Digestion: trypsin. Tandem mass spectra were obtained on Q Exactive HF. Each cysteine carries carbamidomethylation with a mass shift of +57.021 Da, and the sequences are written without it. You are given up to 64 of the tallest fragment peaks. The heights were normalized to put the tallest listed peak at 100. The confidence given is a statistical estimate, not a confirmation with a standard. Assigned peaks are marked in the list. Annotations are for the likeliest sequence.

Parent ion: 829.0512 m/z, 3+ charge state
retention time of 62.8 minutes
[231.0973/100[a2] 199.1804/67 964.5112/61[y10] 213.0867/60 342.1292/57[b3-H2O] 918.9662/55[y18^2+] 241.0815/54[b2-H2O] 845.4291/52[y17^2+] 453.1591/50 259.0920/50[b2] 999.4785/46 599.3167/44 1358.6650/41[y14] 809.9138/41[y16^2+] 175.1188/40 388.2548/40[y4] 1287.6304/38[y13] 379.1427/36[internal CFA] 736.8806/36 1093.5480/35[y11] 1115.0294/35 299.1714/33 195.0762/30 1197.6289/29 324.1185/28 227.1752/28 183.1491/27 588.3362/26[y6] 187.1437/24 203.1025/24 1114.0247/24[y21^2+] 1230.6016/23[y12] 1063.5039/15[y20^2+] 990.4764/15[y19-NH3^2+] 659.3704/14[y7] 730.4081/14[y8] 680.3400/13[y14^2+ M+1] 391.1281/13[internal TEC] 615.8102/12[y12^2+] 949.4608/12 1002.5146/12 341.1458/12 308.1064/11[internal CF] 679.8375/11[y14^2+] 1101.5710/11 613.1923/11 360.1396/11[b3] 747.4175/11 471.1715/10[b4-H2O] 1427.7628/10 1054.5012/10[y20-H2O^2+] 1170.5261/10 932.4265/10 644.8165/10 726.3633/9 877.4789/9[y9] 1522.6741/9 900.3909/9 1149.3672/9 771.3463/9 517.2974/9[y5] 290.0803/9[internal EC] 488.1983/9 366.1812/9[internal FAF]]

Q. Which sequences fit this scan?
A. EETECFAFLAGHESFAAAEGAIK (very high)